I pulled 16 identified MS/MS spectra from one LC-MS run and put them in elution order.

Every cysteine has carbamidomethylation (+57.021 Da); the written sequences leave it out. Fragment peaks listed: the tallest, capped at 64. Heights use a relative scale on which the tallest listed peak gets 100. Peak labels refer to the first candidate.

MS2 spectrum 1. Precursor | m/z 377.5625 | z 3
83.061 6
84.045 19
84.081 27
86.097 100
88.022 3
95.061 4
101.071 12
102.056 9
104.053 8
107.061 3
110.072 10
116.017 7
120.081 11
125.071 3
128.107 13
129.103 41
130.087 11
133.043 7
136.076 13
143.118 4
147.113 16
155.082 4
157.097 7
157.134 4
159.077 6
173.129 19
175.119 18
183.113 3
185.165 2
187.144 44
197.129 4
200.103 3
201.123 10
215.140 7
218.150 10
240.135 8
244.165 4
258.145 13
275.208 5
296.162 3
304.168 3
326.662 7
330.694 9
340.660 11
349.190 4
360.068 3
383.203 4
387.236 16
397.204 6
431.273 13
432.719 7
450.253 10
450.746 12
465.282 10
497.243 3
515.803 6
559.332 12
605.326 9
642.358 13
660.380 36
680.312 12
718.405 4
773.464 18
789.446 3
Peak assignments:
175.119 y1
431.273 y4
559.332 y5
660.380 y6
330.694 y6++
773.464 y7
387.236 y7++
465.282 y9++
515.803 y10++
201.123 b2
258.145 b3
183.113 b2-H2O
240.135 b3-H2O
173.129 a2
129.103 internal GV-CO
157.097 internal GV
159.077 internal TG
187.144 internal IT-CO
197.129 internal IT-H2O
215.140 internal IT
84.045 Imm-Q-NH3
84.081 Imm-K-NH3
86.097 Imm-L/I
101.071 Imm-Q
Putative IDs: {"VTGVITQGAKR as its M+1 isotope": "90%", "QIVRYINPK": "5%"}
Calculated monoisotopic mass: 1128.6615 Da | Explained intensity: 63%

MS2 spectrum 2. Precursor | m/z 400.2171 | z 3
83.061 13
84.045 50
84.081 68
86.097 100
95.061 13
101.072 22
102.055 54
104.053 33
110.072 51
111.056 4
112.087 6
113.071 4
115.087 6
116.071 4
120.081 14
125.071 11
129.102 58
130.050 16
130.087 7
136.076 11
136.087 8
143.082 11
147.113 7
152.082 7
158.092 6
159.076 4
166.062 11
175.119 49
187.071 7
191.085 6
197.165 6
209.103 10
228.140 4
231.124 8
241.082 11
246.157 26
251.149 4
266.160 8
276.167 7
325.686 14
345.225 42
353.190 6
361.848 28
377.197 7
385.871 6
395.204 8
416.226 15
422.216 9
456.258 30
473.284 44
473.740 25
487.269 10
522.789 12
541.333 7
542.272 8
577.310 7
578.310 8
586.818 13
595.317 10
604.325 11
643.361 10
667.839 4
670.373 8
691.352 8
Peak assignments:
175.119 y1
246.157 y2
345.225 y3
473.284 y4
604.325 y5
691.352 y6
266.160 b2
395.204 b3
595.317 b5
158.092 y1-NH3
456.258 y4-NH3
125.071 b2-NH3++
377.197 b3-H2O
577.310 b5-H2O
84.045 Imm-E-H2O
84.081 Imm-K-NH3
86.097 Imm-L/I
101.072 Imm-Q
102.055 Imm-E
104.053 Imm-M
110.072 Imm-H
112.087 Imm-R-NH3
Putative IDs: {"KHEISMQVAR": "99%"}
Calculated monoisotopic mass: 1197.6288 Da | Explained intensity: 60% | Protein match: 1-acyl-sn-glycerol-3-phosphate acyltransferase delta (AGPAT4, Q9NRZ5) | Organism: Homo sapiens

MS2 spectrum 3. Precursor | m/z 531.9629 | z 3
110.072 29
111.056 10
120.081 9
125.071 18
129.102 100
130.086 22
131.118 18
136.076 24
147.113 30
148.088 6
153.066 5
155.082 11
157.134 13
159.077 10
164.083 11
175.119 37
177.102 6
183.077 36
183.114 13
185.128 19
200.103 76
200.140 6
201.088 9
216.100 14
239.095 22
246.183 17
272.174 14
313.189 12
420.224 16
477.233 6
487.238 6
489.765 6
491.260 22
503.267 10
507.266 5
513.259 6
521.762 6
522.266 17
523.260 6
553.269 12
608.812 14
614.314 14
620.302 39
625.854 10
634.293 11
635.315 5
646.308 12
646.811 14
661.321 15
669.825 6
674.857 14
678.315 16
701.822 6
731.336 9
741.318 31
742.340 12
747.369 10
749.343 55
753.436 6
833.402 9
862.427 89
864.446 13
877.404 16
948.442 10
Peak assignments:
147.113 y1
246.183 y2
753.436 y6
625.854 y11++
614.314 b6
489.765 b9++
674.857 b12++
129.102 y1-H2O
130.086 y1-NH3
110.072 Imm-H
Putative IDs: {"KSQAQAQVHLQEVK": "90%"}
Calculated monoisotopic mass: 1592.8635 Da | Explained intensity: 21%

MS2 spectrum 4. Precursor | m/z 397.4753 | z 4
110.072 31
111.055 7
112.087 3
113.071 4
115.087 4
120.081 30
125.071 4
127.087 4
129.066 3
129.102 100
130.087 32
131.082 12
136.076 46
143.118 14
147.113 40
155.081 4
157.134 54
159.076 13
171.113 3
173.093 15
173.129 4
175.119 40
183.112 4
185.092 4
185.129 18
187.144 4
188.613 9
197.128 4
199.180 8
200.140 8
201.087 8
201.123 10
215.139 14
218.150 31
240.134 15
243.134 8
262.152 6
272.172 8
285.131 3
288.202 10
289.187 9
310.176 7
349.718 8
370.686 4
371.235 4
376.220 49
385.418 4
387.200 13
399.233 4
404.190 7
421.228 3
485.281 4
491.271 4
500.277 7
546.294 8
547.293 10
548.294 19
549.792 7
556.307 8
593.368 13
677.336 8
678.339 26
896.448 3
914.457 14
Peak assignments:
147.113 y1
218.150 y2
289.187 y3
376.220 y4
188.613 y4++
185.129 b2
556.307 b5
549.792 b10++
129.102 y1-H2O
130.087 y1-NH3
200.140 y2-H2O
201.123 y2-NH3
157.134 a2
Putative IDs: {"AIEKNLKEDGISAAK": "99%"}
Calculated monoisotopic mass: 1585.8675 Da | Explained intensity: 43%

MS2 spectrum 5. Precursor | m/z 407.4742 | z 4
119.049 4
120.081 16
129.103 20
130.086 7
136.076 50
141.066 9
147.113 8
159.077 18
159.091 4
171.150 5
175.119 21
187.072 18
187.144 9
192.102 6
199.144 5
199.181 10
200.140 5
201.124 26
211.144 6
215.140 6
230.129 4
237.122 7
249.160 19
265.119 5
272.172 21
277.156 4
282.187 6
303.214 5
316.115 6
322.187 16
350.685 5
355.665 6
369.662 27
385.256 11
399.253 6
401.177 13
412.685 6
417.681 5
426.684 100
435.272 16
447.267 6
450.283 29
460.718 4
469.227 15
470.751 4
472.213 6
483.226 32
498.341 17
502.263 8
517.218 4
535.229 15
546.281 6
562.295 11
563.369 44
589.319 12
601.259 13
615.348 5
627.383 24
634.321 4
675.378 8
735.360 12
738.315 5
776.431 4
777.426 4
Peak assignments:
147.113 y1
303.214 y2
450.283 y3
563.369 y4
282.187 y4++
401.177 b3
472.213 b4
601.259 b5
738.315 b6
369.662 b6++
426.684 b7++
483.226 b8++
129.103 y1-H2O
130.086 y1-NH3
417.681 b7-H2O++
316.115 internal EDA
120.081 Imm-F
Putative IDs: {"REDAEHNLVLFRK": "99%"}
Calculated monoisotopic mass: 1625.8638 Da | Explained intensity: 41%
Likely co-fragmented peptide: YIYTIDGSRK, charge 3, m/z 405.88; its peaks: b2 277.156, y4 447.267, y5 562.295, y6 675.378, y7 776.431

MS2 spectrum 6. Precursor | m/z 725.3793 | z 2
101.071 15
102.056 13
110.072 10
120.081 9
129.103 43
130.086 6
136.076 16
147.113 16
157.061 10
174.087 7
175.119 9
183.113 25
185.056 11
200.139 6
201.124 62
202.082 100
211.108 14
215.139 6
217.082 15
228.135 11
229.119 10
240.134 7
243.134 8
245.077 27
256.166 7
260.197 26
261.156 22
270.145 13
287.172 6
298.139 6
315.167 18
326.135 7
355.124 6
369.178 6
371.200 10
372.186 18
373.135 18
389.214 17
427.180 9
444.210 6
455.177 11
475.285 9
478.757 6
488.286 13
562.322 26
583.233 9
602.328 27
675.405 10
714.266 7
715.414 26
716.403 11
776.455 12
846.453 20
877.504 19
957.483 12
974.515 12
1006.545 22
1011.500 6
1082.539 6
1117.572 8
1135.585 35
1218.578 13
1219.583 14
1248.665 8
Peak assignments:
260.197 y2
475.285 y4
562.322 y5
675.405 y6
776.455 y7
877.504 y8
1006.545 y9
1135.585 y10
1248.665 y11
202.082 b2
315.167 b3
444.210 b4
1117.572 y10-H2O
185.056 b2-NH3
298.139 b3-NH3
427.180 b4-NH3
174.087 a2
287.172 a3
101.071 Imm-Q
102.056 Imm-E
Putative IDs: {"SNIEETTISSQKI": "99%"}
Calculated monoisotopic mass: 1448.7359 Da | Explained intensity: 37% | Protein match: Alpha-internexin (INA, Q16352) | Organism: Homo sapiens

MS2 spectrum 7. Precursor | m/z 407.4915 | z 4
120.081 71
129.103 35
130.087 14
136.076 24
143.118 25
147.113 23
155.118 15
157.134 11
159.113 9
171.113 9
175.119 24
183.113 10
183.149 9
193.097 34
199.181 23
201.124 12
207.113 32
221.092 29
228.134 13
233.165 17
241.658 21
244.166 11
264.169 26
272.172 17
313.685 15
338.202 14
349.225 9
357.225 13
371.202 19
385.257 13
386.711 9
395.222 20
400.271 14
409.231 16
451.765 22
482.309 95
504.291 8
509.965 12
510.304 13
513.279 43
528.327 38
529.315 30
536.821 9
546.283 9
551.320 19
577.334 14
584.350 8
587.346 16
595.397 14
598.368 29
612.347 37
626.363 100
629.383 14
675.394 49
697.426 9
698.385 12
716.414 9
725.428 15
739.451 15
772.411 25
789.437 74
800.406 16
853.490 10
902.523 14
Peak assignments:
147.113 y1
244.166 y2
400.271 y3
528.327 y4
675.394 y5
338.202 y5++
789.437 y6
395.222 y6++
902.523 y7
451.765 y7++
536.821 y9++
509.965 y13+++
371.202 b3
612.347 b6
725.428 b7
129.103 y1-H2O
130.087 y1-NH3
772.411 y6-NH3
386.711 y6-NH3++
584.350 a6
546.283 internal NFQR
120.081 Imm-F
510.304 y13+++ isotope
Putative IDs: {"VDRLAGIINFQRPK": "99%"}
Calculated monoisotopic mass: 1625.9366 Da | Explained intensity: 39% | Protein match: 26S proteasome non-ATPase regulatory subunit 12 (PSMD12, O00232) | Organism: Homo sapiens

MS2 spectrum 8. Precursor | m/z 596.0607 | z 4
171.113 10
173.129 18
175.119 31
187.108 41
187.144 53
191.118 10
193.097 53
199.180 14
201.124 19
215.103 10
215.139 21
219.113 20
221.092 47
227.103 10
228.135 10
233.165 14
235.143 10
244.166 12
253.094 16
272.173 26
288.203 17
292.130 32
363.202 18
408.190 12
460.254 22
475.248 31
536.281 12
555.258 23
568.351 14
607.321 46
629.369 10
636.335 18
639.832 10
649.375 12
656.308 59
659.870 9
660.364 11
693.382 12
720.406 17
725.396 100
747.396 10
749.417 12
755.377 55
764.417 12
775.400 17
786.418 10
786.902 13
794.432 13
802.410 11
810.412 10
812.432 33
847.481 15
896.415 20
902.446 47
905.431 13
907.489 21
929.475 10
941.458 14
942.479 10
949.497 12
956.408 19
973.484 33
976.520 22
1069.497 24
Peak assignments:
847.481 y7
976.520 y8
775.400 y13++
215.139 b2
929.475 b9
810.412 y14-NH3++
187.144 a2
Putative IDs: {"TLKPGTM[+15.9949]SPESFLEEAQIMKK": "90%"}
Calculated monoisotopic mass: 2380.2018 Da | Explained intensity: 11%

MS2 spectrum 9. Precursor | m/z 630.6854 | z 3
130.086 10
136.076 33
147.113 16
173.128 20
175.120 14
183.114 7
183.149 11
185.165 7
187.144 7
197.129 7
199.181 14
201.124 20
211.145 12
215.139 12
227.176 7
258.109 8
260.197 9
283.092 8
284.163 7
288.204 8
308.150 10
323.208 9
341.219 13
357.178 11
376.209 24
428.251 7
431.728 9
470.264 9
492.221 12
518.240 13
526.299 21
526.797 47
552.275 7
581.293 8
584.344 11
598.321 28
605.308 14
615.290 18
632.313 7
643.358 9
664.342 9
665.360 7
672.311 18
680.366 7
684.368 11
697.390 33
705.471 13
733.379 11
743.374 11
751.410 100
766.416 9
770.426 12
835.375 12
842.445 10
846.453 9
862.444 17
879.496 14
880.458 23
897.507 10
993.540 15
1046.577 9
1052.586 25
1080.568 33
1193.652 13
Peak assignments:
147.113 y1
260.197 y2
526.299 y4
751.410 y6
376.209 y6++
880.458 y7
993.540 y8
1080.568 y9
1193.652 y10
341.219 b3
470.264 b4
598.321 b5
697.390 b6
897.507 b8
130.086 y1-NH3
862.444 y7-H2O
431.728 y7-H2O++
766.416 y13-H2O++
323.208 b3-H2O
581.293 b5-NH3
680.366 b6-NH3
879.496 b8-H2O
173.128 internal LS-CO
183.114 internal LS-H2O
201.124 internal LS
258.109 internal EQ
357.178 internal VEQ
428.251 internal QVLS
492.221 internal EPQH
605.308 internal PQHEL
Putative IDs: {"[+42.0106]-AKVEQVLSLEPQHELK": "99%"}
Calculated monoisotopic mass: 1889.0258 Da | Explained intensity: 55%

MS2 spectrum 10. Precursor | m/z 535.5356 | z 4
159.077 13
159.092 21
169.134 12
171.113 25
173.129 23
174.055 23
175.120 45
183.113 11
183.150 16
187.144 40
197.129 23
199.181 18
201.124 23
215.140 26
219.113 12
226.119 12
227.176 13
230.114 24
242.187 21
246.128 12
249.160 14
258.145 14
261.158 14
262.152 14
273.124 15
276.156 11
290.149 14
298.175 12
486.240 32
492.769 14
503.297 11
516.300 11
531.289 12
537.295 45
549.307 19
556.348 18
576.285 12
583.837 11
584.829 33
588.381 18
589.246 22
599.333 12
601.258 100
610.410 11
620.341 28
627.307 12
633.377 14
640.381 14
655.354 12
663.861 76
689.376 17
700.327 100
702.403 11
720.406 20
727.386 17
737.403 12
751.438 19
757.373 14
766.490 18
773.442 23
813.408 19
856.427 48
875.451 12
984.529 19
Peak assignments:
175.120 y1
262.152 y2
599.333 y5
727.386 y6
856.427 y7
984.529 y8
492.769 y8++
549.307 y9++
584.829 y10++
620.341 y11++
663.861 y12++
720.406 y13++
486.240 b4
601.258 b5
700.327 b6
813.408 b7
655.354 y12-NH3++
159.077 internal SA
173.129 internal LS-CO
183.113 internal LS-H2O
201.124 internal LS
230.114 internal SAA
242.187 internal LK
258.145 internal KE
Putative IDs: {"DRDVDVLSAALKEQLSHSR": "99%"}
Calculated monoisotopic mass: 2138.1080 Da | Explained intensity: 53% | Protein match: Mitochondrial potassium channel (CCDC51, Q96ER9) | Organism: Homo sapiens

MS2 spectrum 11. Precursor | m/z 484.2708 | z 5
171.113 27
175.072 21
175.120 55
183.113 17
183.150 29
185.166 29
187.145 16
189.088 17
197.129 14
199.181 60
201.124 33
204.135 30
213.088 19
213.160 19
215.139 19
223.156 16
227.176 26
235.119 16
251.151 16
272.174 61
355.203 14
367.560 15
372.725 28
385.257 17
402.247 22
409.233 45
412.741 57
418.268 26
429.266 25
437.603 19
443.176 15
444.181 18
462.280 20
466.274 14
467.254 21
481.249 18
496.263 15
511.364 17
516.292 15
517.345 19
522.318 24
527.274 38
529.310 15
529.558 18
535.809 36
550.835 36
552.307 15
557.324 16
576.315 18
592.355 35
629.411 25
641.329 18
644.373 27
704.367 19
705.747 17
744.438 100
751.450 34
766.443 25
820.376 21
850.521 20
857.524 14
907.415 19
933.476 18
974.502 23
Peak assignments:
204.135 y2
418.268 y4
517.345 y5
751.450 y7
251.151 y7+++
850.521 y8
550.835 y10++
367.560 y10+++
437.603 y12+++
175.072 b2
201.124 y4-NH3++
Putative IDs: {"SSEYERIEIPIHIVPHVTIGK": "90%"}
Calculated monoisotopic mass: 2416.3114 Da | Explained intensity: 17% | Protein match: Isoform 3 of Lys-63-specific deubiquitinase BRCC36 (BRCC3, P46736-3) | Organism: Homo sapiens

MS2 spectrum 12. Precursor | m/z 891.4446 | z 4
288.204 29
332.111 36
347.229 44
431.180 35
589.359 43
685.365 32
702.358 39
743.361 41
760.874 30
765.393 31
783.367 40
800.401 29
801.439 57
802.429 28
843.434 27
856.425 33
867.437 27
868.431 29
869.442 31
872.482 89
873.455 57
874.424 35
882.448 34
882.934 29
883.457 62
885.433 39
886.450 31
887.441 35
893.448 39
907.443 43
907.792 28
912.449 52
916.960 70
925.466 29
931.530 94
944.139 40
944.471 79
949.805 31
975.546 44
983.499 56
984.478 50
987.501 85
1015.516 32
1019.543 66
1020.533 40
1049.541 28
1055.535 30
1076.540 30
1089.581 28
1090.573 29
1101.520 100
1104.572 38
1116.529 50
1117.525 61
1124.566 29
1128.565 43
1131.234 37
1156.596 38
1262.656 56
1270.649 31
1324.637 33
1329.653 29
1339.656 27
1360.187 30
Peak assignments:
347.229 y3
589.359 y5
975.546 y9
1104.572 y10
1262.656 y12
868.431 y16++
916.960 y17++
1360.187 y25++
949.805 y26+++
987.501 y27+++
1020.533 y28+++
Putative IDs: {"ATSDEVLQSDLSAHYIPKETDGTEGTVEIETVK": "90%"}
Calculated monoisotopic mass: 3561.7210 Da | Explained intensity: 19% | Protein match: Protein phosphatase 1E (PPM1E, Q8WY54) | Organism: Homo sapiens

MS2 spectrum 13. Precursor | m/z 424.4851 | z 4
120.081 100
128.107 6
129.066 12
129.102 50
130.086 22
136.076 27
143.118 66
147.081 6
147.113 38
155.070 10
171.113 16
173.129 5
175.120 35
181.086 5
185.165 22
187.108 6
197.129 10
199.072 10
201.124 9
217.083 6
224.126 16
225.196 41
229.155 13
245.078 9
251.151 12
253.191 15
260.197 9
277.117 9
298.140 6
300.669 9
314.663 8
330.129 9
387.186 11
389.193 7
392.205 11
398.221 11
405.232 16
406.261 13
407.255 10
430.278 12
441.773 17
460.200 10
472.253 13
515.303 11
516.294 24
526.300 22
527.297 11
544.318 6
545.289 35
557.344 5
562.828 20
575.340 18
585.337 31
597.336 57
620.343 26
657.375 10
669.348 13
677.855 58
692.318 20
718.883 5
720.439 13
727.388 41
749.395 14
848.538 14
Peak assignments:
147.113 y1
260.197 y2
720.439 y6
848.538 y7
562.828 y9++
620.343 y10++
677.855 y11++
727.388 y12++
129.066 b2
129.102 y1-H2O
130.086 y1-NH3
669.348 y11-NH3++
718.883 y12-NH3++
330.129 internal VDD
120.081 Imm-F
Putative IDs: {"AGLVDDFEKKFNALK": "99%"}
Calculated monoisotopic mass: 1693.9039 Da | Explained intensity: 36% | Protein match: ATP synthase peripheral stalk subunit d, mitochondrial (ATP5PD, O75947) | Organism: Homo sapiens

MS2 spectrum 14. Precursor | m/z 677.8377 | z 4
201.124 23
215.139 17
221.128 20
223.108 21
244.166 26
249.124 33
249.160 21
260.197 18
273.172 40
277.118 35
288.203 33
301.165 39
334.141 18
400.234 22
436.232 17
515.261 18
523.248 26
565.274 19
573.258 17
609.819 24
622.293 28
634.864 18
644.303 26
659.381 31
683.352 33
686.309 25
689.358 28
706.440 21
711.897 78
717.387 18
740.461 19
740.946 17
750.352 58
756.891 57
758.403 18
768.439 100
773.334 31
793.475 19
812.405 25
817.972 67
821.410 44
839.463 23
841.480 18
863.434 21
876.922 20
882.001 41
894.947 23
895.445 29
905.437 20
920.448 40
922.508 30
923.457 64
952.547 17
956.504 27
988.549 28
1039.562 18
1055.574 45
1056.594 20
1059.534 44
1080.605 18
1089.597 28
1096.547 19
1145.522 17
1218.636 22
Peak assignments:
988.549 y9
1089.597 y10
1218.636 y11
609.819 y11++
683.352 y12++
756.891 y13++
821.410 y14++
894.947 y15++
923.457 y16++
436.232 b4
622.293 b6
750.352 b7
863.434 b8
920.448 b9
812.405 y14-H2O++
334.141 internal GFE
895.445 y15++ isotope
Putative IDs: {"GQHLGEQLGFEFFETSAKDNINVK": "90%"}
Calculated monoisotopic mass: 2707.3242 Da | Explained intensity: 30% | Protein match: Ras-related protein Rab-3C (RAB3C, Q96E17) | Organism: Homo sapiens

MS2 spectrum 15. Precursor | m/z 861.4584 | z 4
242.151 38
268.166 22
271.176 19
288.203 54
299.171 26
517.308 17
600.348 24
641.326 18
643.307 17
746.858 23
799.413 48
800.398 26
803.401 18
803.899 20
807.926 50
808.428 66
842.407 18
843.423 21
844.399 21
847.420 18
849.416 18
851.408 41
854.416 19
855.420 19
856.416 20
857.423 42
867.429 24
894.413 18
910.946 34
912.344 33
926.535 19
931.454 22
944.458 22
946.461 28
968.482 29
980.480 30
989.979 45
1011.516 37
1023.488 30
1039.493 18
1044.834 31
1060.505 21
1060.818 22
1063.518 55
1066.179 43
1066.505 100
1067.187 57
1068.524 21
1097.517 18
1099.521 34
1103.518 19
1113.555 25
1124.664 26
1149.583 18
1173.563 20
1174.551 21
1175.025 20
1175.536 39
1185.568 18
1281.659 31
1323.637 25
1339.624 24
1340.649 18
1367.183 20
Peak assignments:
288.203 y2
1023.488 y8
746.858 y12++
803.401 y13++
867.429 y14++
910.946 y15++
946.461 y16++
989.979 y17++
1063.518 y18++
1367.183 y25++
299.171 b4
271.176 y2-NH3
242.151 internal GAL
268.166 internal PLG
803.899 y13++ isotope
Putative IDs: {"GGALLAVKPLGPTAAFSASQIPSEREEAQYDLR": "90%"}
Calculated monoisotopic mass: 3441.7892 Da | Explained intensity: 25% | Protein match: Phosphatidylinositol 4-phosphate 5-kinase type-1 gamma (PIP5K1C, O60331) | Organism: Homo sapiens

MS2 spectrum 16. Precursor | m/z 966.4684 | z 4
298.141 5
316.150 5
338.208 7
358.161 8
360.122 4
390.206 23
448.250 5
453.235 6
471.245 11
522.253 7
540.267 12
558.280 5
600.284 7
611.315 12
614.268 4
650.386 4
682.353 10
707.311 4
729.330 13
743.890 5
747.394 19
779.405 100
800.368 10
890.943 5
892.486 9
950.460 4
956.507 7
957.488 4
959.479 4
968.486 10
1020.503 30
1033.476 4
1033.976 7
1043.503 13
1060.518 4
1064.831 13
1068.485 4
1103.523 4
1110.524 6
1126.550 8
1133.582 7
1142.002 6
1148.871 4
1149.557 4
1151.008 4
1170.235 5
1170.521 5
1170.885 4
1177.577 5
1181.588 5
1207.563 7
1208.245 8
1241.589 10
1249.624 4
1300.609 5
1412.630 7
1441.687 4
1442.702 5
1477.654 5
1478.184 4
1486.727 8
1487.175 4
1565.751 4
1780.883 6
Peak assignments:
448.250 y4
611.315 y5
682.353 y6
779.405 y7
390.206 y7++
892.486 y8
1126.550 y10
1241.589 y11
1441.687 y13
1780.883 y16
890.943 y16++
959.479 y17++
1249.624 y22++
1064.831 y28+++
1207.563 y32+++
471.245 b4
558.280 b5
950.460 y17-H2O++
338.208 b3-H2O
453.235 b4-H2O
540.267 b5-H2O
298.141 internal LDS-H2O
316.150 internal LDS
360.122 internal PM[+15.9949]D
1442.702 y13 isotope
Putative IDs: {"ELLDSLPM[+15.9949]DAYTHGCILHPELTVDSM[+15.9949]IPAYATTR": "90%"}
Calculated monoisotopic mass: 3861.8263 Da | Explained intensity: 52%

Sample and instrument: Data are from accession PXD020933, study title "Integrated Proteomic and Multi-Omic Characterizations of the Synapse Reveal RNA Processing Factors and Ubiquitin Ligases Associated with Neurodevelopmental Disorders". The study covers Homo sapiens and Mus musculus. The study maps the composition of the excitatory synapse by proteomics of postsynaptic density (PSD) preparations from human iPSC-derived induced neurons and third-trimester fetal human cortex. It also maps the interactors of the neurodevelopmental disorder proteins CUL3 and DDX3X by immunoprecipitation from adult mouse cortex, with IgG as control. Proteolysis: trypsin. Peptides were fragmented with HCD and the spectra were recorded on Q Exactive.